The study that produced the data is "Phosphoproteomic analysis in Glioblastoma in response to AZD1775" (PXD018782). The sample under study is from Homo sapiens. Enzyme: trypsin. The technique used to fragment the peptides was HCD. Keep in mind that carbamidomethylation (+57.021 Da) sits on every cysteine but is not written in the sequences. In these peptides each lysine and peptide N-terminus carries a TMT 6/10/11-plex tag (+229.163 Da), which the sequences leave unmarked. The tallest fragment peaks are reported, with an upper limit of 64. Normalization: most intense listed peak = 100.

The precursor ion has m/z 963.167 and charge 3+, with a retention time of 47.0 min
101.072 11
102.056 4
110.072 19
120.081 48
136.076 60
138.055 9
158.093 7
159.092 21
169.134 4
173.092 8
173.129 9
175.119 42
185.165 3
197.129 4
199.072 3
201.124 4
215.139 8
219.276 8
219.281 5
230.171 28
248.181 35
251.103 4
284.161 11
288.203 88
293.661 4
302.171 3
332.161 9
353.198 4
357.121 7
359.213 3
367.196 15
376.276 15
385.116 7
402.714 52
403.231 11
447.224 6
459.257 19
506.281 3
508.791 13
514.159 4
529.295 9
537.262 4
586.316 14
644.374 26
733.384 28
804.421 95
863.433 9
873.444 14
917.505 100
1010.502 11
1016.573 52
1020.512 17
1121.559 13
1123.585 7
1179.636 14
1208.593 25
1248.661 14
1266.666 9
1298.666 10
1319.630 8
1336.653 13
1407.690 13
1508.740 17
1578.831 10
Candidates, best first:
- NGQGFALVYSITAQSTFNDLQDLR: 0.99
Matched intensity: 72%
Backbone bonds with an ion: 19 of 23
Residues whose order the peaks leave open: N1-Q3, N18-D19, L20-Q21
Assigned peaks:
m/z 101.072: imm. Q
m/z 120.081: imm. F
m/z 136.076: imm. Y
m/z 158.093: y1-NH3
m/z 173.092: internal TA
m/z 173.129: internal SI-CO
m/z 175.119: y1
m/z 197.129: internal IT-H2O
m/z 201.124: internal SI
m/z 215.139: internal IT
m/z 230.171: whole tag
m/z 251.103: internal YS
m/z 284.161: internal SIT-H2O
m/z 288.203: y2
m/z 302.171: internal SIT
m/z 403.231: y3
m/z 529.295: b3
m/z 586.316: b4
m/z 644.374: y5
m/z 733.384: b5
m/z 804.421: b6
m/z 873.444: y7
m/z 917.505: b7
m/z 1016.573: b8
m/z 1020.512: y8
m/z 1121.559: y9
m/z 1179.636: b9
m/z 1208.593: y10
m/z 1248.661: b10-H2O
m/z 1266.666: b10
m/z 1319.630: y11-NH3
m/z 1336.653: y11
m/z 1407.690: y12
m/z 1508.740: y13